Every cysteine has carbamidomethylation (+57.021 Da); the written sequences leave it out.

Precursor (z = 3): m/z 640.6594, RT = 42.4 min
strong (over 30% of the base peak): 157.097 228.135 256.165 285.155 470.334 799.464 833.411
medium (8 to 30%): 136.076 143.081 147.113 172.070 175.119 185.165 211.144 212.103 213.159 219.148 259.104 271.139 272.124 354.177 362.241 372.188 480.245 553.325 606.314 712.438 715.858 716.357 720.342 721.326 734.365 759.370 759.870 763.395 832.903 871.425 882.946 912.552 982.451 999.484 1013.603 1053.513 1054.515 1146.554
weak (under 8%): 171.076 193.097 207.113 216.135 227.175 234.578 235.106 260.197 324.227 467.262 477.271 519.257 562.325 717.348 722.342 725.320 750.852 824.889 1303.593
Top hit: (+43.01)-IVFSGNLFQHQEDSKK [very strong, 99%]
Calculated mass: 1918.9537 Da
Precursor mass error: +1.4 ppm
Share of listed intensity explained: 43%
Source protein: Protein Niban 2 (NIBAN2, Q96TA1)
Location: 69-84
Taxon: Homo sapiens
Precursor neutral mass: 1918.956 Da
Order not shown by the fragments: G5-L7, S14-K15
Fragment matches: 147.11: y1, 362.24: y3, 477.27: y4, 606.31: y5, 734.37: y6, 871.43: y7, 999.48: y8, 1146.55: y9, 715.86: y12^2+, 759.37: y13^2+, 832.90: y14^2+, 157.10: b1, 256.17: b2, 716.36: y6-18, 717.35: y6-17, 982.45: y8-17, 750.85: y13-17^2+, 259.10: int(SGN), 285.16: int(GNL), 372.19: int(SGNL), 759.87: y13^2+ 13C

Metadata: The biological source of the sample is Homo sapiens. The digesting enzyme was trypsin. Precursor fragmentation: HCD.